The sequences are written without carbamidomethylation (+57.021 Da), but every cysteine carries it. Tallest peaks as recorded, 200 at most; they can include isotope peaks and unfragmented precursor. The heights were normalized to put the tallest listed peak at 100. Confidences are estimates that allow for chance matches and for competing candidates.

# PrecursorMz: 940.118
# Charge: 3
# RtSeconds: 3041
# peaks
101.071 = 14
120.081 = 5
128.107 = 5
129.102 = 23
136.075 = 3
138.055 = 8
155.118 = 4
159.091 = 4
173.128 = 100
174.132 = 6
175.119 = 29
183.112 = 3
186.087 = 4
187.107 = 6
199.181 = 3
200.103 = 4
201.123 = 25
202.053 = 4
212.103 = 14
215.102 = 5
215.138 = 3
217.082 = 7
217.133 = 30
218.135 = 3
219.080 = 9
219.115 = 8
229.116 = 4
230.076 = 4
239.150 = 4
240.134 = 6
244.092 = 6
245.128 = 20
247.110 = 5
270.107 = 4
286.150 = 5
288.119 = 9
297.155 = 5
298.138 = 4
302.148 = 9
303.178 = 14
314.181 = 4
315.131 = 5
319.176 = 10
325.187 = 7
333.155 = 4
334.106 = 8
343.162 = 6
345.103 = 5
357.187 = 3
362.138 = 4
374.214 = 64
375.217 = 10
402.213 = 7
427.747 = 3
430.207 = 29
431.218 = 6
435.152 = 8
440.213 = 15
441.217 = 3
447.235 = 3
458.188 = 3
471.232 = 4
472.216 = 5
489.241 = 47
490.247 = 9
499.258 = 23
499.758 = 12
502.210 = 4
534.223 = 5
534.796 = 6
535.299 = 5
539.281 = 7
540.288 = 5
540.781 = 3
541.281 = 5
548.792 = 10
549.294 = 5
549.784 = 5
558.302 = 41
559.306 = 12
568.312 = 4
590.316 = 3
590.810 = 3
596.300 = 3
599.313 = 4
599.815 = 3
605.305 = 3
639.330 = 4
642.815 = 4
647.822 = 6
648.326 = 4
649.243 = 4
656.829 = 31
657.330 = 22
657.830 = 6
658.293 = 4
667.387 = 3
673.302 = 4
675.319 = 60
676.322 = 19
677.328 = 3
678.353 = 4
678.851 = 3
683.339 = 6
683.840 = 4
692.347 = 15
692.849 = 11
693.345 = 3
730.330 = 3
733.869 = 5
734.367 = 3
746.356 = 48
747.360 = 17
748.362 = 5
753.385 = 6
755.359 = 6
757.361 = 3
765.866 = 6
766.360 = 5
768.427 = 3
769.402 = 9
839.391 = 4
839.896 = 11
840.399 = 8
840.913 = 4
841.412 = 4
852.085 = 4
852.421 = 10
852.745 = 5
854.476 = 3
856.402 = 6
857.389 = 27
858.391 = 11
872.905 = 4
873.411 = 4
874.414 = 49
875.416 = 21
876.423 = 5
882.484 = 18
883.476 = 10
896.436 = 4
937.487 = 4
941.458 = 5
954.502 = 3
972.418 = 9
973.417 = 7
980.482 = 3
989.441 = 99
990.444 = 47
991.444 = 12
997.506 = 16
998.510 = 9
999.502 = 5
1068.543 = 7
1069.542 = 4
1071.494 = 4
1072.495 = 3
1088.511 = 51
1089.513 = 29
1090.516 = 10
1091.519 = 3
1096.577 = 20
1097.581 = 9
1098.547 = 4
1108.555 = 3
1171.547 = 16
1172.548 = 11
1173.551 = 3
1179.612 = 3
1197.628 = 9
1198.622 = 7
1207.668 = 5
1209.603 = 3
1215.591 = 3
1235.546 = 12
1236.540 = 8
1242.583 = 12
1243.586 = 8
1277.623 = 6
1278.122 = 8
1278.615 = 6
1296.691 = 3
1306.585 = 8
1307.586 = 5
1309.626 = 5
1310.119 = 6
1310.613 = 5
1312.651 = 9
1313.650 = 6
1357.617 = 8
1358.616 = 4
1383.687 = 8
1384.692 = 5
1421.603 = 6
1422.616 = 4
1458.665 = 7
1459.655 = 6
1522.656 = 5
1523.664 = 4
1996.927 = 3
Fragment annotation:
y1 +R	175.12
y2 +Q	303.18
y3 +A	374.21
y4 +D	489.24
y5 +W	675.32
y6 +A	746.36
y7 +Q	874.41
y8 +D	989.44
y9 +V	1088.51
y10 +M(ox)	1235.55
y11 +A	1306.59
y12 +D	1421.60
y13 +T	1522.66
y23^2	1309.63
y23^3	873.41
b2 +TV	201.12
b11	1197.63
b11^2	599.31
b12 +V	1296.69
y2-NH3	286.15
y3-NH3	357.19
y4-H2O	471.23
y4-NH3	472.22
y5-NH3	658.29
y7-H2O	856.40
y7-NH3	857.39
y8-NH3	972.42
y10-CH4SO	1171.55
y11-CH4SO	1242.58
y12-CH4SO	1357.62
y13-CH4SO	1458.67
y18-CH4SO	1996.93
y23-CH4SO^2	1277.62
b2-H2O	183.11
b11-H2O	1179.61
b11-H2O^2	590.32
a2	173.13
internal GQ	186.09
internal DV-CO	187.11
internal QA	200.10
internal PN	212.10
internal DV	215.10
internal TD	217.08
internal PF-CO	217.13
internal AM(ox)	219.08
internal M(ox)V-CO	219.12
internal ID	229.12
internal DQ	244.09
internal PF	245.13
internal M(ox)V	247.11
internal TDA-H2O	270.11
internal TDA	288.12
internal PFG	302.15
internal GQK	314.18
internal DQA	315.13
internal PNI	325.19
internal FGQ	333.16
internal DAM(ox)	334.11
internal NID	343.16
internal M(ox)VD	362.14
internal PFGQ	430.21
internal TDAM(ox)	435.15
internal PNID	440.21
internal PNIDV	539.28
internal PFGQK	558.30
immonium Q	101.07
immonium F	120.08
immonium W	159.09
a2 iso1	174.13
internal PF-CO iso1	218.14
y3 iso1	375.22
internal PNID iso1	441.22
y4 iso1	490.25
internal PFGQK iso1	559.31
b11^2 iso1	599.82
y5 iso1	676.32
y5 iso2	677.33
y6 iso1	747.36
y6 iso2	748.36
y7-NH3 iso1	858.39
y7 iso1	875.42
y7 iso2	876.42
y8-NH3 iso1	973.42
y8 iso1	990.44
y8 iso2	991.44
y9 iso1	1089.51
y9 iso2	1090.52
y9 iso3	1091.52
y10-CH4SO iso1	1172.55
y10-CH4SO iso2	1173.55
b11 iso1	1198.62
y10 iso1	1236.54
y11-CH4SO iso1	1243.59
y23-CH4SO^2 iso1	1278.12
y23-CH4SO^2 iso2	1278.62
y11 iso1	1307.59
y23^2 iso1	1310.12
y23^2 iso2	1310.61
y12-CH4SO iso1	1358.62
y12 iso1	1422.62
y13 iso1	1523.66
Proposed sequence: TVPFGQKPNIDVTDAM(ox)VDQAWDAQR [99%]
Intensity explained: 69%
Observed mass: 2817.332 Da
Specificity: one end was not made by the enzyme
Residues the ladder does not order: T1-V2, P3-D11

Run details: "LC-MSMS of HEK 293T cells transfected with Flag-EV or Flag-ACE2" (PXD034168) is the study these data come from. The sample under study is from Homo sapiens. Affinity purification–mass spectrometry to identify proteins interacting with the SARS-CoV-2 entry receptor ACE2. HEK293T cells were transfected with Flag-tagged ACE2 or Flag empty vector, lysates were immunoprecipitated with anti-FLAG beads, and the whole gel lane was analysed in two replicates per condition. Experimental condition: strain: HEK293T; material: cell lysate; genotype: Flag-ACE2 overexpression; treatment: bait: Flag-ACE2; extract: anti-FLAG M2 immunoprecipitation, whole gel lane. The proteins underwent trypsin digestion. Acquisition: HCD on Q Exactive HF.